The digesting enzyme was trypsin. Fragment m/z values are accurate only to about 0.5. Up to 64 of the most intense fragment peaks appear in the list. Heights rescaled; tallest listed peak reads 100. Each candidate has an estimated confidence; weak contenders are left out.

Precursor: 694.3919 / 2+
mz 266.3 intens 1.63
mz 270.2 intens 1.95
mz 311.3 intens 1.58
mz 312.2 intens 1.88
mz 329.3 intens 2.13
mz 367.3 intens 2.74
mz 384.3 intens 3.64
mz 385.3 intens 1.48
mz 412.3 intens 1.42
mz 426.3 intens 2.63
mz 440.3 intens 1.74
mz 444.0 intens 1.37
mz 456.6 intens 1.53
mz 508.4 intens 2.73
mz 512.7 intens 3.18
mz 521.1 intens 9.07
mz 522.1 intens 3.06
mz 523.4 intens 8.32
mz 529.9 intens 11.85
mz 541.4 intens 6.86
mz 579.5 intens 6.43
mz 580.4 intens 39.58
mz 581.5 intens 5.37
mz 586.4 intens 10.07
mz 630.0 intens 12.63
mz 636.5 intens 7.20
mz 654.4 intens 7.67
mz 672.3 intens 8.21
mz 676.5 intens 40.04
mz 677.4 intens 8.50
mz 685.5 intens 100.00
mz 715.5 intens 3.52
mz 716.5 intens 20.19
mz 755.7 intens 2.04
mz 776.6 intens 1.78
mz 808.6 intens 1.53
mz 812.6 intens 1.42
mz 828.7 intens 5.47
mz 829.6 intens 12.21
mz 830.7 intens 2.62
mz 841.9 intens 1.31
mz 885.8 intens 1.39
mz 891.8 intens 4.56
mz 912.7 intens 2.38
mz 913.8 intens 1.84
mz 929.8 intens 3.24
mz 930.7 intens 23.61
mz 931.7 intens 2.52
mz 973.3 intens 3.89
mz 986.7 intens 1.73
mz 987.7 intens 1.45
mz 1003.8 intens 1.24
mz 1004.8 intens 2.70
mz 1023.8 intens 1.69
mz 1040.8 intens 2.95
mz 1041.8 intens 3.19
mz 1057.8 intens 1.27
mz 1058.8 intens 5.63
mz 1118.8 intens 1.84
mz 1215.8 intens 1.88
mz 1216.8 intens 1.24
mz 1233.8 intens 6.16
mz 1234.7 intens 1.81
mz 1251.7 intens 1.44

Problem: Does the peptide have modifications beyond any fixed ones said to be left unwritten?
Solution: Yes (a heavy SILAC label on K7 and a heavy SILAC label on K12).

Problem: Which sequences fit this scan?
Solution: ESIQTLK[Label:13C(6)15N(2)]PVNDK[Label:13C(6)15N(2)]
Estimated probability: 99%

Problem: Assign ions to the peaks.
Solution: y2 270.2, y3-NH3 367.3, y3 384.3, y9-H2O++ 521.1, y9++ 529.9, b5-H2O 541.4, y5 580.4, y5 iso1 581.5, y10++ 586.4, y11++ 630.0, b6-H2O 654.4, b6 672.3, p-H2O++ 685.5, y6 716.5, y7 829.6, y7 iso1 830.7, y8-H2O 912.7, y8 930.7, y8 iso1 931.7, b9 1004.8, y9-H2O 1040.8, y9-NH3 1041.8, y9 1058.8, b10 1118.8, b11 1233.8, b11 iso1 1234.7

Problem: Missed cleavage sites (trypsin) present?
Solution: None present.

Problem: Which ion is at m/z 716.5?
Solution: The ion y6 gives the peak at m/z 716.5; it corresponds to the last 6 residues (KPVNDK), charge 1+.